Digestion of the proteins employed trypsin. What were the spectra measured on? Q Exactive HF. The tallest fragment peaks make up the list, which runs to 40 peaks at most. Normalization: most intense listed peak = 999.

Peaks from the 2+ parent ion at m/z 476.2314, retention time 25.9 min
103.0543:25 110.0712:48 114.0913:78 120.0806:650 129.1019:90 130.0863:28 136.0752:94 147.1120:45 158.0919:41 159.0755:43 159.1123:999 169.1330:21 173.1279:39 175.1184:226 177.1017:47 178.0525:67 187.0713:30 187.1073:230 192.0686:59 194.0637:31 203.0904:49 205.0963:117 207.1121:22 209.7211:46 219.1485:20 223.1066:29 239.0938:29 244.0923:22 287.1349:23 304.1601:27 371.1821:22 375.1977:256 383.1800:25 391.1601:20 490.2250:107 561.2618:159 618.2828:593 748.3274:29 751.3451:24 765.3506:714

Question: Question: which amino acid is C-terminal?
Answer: Arginine, written R.

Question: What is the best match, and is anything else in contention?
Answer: SVFGADAER [99%]

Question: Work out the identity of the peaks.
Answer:
- y1, 175.1184
- y2, 304.1601
- y3, 375.1977
- y4, 490.2250
- y5, 561.2618
- y6, 618.2828
- y7, 765.3506
- y7^2+, 383.1800
- b2, 187.1073
- y1-NH3, 158.0919
- y2-NH3, 287.1349
- y7-NH3, 748.3274
- a2, 159.1123
- int(AD-CO), 159.0755
- int(FG-CO), 177.1017
- int(AD), 187.0713
- int(FG), 205.0963
- int(GAD), 244.0923
- int(FGAD), 391.1601
- Imm-F, 120.0806

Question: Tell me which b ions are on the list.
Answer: b2.

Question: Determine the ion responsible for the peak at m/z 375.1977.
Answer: m/z 375.1977 = y3; the last 3 residues (AER), charge 1+.

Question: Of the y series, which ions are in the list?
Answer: y1, y2, y3, y4, y5, y6 and y7.

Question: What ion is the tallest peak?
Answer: Ion a2 is the peak at m/z 159.1123: the first 2 residues (SV), charge 1+, minus CO.